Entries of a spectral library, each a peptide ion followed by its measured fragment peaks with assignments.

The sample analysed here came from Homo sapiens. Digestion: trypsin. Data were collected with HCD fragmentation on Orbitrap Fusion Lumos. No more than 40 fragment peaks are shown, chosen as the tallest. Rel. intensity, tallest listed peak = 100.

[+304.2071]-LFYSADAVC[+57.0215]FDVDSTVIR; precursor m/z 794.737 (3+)
120.081 (2) <imm F>
136.076 (5) <imm Y>
159.076 (2) <SA internal>
175.119 (4) <y1>
178.407 (100)
178.414 (4)
178.417 (3)
247.206 (2)
274.103 (6) <SAD internal>
280.111 (4) <C[+57.0215]F-CO internal>
291.232 (3)
308.107 (2) <C[+57.0215]F internal>
364.719 (3)
399.229 (3)
408.235 (4)
418.298 (7) <b1>
423.133 (4) <C[+57.0215]FD internal>
434.749 (5)
437.166 (3) <YSAD internal>
501.266 (2)
565.368 (14) <b2>
575.351 (10) <y5>
690.378 (8) <y6>
728.431 (16) <b3>
789.446 (8) <y7>
797.452 (4) <b4-H2O>
815.464 (4) <b4>
868.487 (2) <b5-H2O>
886.501 (2) <b5>
904.473 (12) <y8>
929.323 (2)
1001.527 (13) <b6>
1051.541 (12) <y9>
1072.563 (11) <b7>
1171.632 (3) <b8>
1194.553 (3) <y10-NH3>
1211.573 (16) <y10>
1310.640 (4) <y11>
1821.419 (3)
1821.637 (2)
Assignment confidence: 0.99

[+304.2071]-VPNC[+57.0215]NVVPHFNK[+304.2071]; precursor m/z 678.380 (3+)
149.525 (9)
149.528 (10)
149.534 (8)
149.538 (22)
149.541 (32)
149.545 (30)
149.549 (19)
149.555 (7)
149.558 (11)
149.562 (9)
178.408 (48)
207.124 (9) <PH-CO internal>
230.170 (7)
235.119 (32) <PH internal>
305.214 (12) <cleaved tag>
308.193 (9)
316.706 (10)
376.288 (12) <a1>
388.208 (10)
399.725 (9)
404.283 (100) <b1>
425.249 (22) <y4^2>
430.241 (7)
451.320 (16) <y1>
473.775 (26) <y5^2>
486.176 (11) <PNC[+57.0215]N internal>
494.764 (11)
565.363 (30) <y2>
585.245 (12) <PNC[+57.0215]NV internal>
615.379 (16) <b3>
684.400 (7)
712.431 (47) <y3>
775.409 (8) <b4>
815.929 (12)
849.490 (14) <y4>
889.451 (31) <b5>
946.542 (69) <y5>
988.519 (25) <b6>
1087.588 (21) <b7>
1201.755 (7)
Assignment confidence: 0.99